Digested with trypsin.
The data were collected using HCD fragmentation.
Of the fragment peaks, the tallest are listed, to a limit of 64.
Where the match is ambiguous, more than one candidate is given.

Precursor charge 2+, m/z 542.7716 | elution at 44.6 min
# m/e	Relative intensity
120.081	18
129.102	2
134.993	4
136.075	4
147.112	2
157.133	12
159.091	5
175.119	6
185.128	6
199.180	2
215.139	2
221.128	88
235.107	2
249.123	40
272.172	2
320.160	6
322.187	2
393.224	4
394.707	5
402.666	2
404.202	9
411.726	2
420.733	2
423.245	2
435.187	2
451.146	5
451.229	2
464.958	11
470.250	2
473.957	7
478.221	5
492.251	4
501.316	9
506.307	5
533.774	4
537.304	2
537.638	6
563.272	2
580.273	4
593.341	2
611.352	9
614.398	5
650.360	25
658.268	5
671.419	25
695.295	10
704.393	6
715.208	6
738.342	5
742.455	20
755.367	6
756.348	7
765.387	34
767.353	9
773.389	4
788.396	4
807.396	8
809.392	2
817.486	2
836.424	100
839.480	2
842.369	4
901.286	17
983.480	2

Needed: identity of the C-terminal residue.
R = arginine.

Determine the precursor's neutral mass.
1083.529 Da, found by subtracting 1.00728 from the m/z and multiplying the difference by 2.

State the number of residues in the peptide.
Number of residues: 10.

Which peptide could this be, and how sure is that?
  TFAN[+0.9840]GSLAFR	99%

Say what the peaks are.
120.081 is imm F, 157.133 is internal LA-CO, 175.119 is y1, 185.128 is internal LA, 221.128 is a2, 249.123 is b2, 320.160 is b3, 322.187 is y2, 393.224 is y3, 435.187 is b4, 492.251 is y9(2+), 506.307 is y4, 593.341 is y5, 650.360 is y6, 765.387 is y7, 836.424 is y8

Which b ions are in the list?
b2, b3 and b4.

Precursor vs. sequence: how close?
-5.8 ppm, based on a calculated m/z of 542.7747.